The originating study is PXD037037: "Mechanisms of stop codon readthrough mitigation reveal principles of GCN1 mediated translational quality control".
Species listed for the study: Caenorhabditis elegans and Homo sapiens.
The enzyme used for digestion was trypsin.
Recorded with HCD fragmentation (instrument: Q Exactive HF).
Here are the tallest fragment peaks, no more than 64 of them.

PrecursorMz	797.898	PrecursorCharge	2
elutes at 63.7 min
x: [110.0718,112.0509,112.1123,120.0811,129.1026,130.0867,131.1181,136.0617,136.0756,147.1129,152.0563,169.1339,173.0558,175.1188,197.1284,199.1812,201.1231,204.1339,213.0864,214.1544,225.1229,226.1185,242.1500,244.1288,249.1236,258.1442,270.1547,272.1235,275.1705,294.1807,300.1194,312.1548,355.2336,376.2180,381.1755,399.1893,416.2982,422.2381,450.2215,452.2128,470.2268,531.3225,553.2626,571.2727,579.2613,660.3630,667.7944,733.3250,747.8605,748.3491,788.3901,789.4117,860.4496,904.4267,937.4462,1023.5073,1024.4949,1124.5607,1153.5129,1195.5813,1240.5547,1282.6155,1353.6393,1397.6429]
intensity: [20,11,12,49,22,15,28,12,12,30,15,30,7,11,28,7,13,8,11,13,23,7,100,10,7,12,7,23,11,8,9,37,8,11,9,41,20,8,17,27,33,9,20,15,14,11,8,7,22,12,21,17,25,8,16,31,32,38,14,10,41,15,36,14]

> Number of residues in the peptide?
15 residues.

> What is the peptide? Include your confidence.
IQISESGSTIESSEK
P(correct): 99%

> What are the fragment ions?
y1	147.1129
y4	450.2215
y5	579.2613
y9	937.4462
y11	1153.5129
y12	1240.5547
y13	1353.6393
b2	242.1500
b3	355.2336
y1-18	129.1026
y1-17	130.0867
y2-18	258.1442
b2-17	225.1229
a2	214.1544

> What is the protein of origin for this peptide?
UNC93-like protein MFSD11 (CELE_F31D5.2, Q19932, Caenorhabditis elegans), residues 447 to 461.

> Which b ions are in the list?
b2 and b3.